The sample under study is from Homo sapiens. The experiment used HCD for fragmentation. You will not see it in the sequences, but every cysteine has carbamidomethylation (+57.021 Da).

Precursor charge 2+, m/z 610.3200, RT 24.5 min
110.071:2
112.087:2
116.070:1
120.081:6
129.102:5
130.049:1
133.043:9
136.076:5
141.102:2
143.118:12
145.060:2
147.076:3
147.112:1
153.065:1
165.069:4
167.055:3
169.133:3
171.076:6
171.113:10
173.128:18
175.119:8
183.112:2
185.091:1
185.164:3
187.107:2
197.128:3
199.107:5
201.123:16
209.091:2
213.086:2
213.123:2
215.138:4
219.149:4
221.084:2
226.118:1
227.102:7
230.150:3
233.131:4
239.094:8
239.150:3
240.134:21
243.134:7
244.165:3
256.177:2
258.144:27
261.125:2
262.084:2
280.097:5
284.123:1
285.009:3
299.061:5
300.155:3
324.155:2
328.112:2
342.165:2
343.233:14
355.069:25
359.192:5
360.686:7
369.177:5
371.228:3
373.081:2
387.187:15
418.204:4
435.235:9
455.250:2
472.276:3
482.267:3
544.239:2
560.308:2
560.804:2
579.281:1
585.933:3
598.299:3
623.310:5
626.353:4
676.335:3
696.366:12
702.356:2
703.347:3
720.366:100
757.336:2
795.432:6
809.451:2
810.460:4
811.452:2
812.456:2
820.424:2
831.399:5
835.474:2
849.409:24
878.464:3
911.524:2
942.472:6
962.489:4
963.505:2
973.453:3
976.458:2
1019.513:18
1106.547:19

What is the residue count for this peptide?
11 residues long.

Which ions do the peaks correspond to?
175.119	y1
435.235	y3
623.310	y5
720.366	y6
360.686	y6++
849.409	y7
962.489	y8
1019.513	y9
1106.547	y10
201.123	b2
258.144	b3
371.228	b4
418.204	y3-NH3
702.356	y6-H2O
831.399	y7-H2O
183.112	b2-H2O
240.134	b3-H2O
173.128	a2
230.150	a3
343.233	a4
143.118	internal GL-CO
145.060	internal SG
171.113	internal GL
185.091	internal PS
199.107	internal TP
209.091	internal EP-H2O
215.138	internal LE-CO
227.102	internal EP
243.134	internal LE
261.125	internal PY
300.155	internal GLE
387.187	internal SGLE
112.087	imm. R-NH3
136.076	imm. Y

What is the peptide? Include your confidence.
ISGLEPSTPYR
Probability correct: 0.99
Competing matches: none in contention

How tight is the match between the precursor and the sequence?
The calculated m/z is 610.3195, so the error is +0.8 ppm.

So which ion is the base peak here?
The signal at m/z 720.366 corresponds to y6, namely the last 6 residues (PSTPYR), charge 1+.